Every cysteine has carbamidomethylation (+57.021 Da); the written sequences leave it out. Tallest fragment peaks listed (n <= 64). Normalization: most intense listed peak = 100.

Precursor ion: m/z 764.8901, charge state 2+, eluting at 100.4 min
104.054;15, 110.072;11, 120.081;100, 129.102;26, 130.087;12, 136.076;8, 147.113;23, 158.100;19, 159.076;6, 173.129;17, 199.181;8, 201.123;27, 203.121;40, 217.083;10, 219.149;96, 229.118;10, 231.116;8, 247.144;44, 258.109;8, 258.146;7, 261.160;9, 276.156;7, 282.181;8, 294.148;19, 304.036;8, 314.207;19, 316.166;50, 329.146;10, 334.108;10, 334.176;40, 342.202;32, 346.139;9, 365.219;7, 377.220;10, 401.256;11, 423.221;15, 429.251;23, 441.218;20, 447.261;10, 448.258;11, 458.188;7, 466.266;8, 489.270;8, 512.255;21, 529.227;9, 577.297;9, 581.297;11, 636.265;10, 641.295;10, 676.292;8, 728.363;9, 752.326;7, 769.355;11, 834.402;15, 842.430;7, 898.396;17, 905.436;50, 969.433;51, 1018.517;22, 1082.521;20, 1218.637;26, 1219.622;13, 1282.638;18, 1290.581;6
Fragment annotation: y1 at 147.113; y2 at 294.148; y3 at 441.218; y4 at 512.255; y5 at 641.295; y6 at 769.355; y7 at 898.396; y8 at 969.433; y9 at 1082.521; y11 at 1282.638; b2 at 247.144; b3 at 334.176; b4 at 447.261; y1-H2O at 129.102; y1-NH3 at 130.087; y3-CH4SO at 377.220; y4-CH4SO at 448.258; y5-CH4SO at 577.297; y6-NH3 at 752.326; y7-CH4SO at 834.402; y8-CH4SO at 905.436; y9-CH4SO at 1018.517; y11-CH4SO at 1218.637; b3-H2O at 316.166; b4-H2O at 429.251; a2 at 219.149; internal SL-CO at 173.129; internal SL at 201.123; internal EQ at 258.109; internal SLI at 314.207; internal AEQ at 329.146; internal AEQE at 458.188; imm. M at 104.054; imm. F at 120.081
Candidates: {"FVSLIAEQEAFM[Oxidation]K": "99%"}
Mods: oxidation on M12; Bond coverage: 11 of 12; Protein: Methyl-accepting chemotaxis protein (HCBAA847_2185, A0AAI8MPP3); Species: Helicobacter cinaedi; Neutral mass: 1527.766 Da; Order not shown by the fragments: F1-V2

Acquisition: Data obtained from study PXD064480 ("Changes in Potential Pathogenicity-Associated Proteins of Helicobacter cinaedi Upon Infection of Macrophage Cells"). Material from Helicobacter cinaedi CCUG 18818 = ATCC BAA-847 was analysed. Enzyme used for proteolysis: trypsin. Instrument = Q Exactive HF.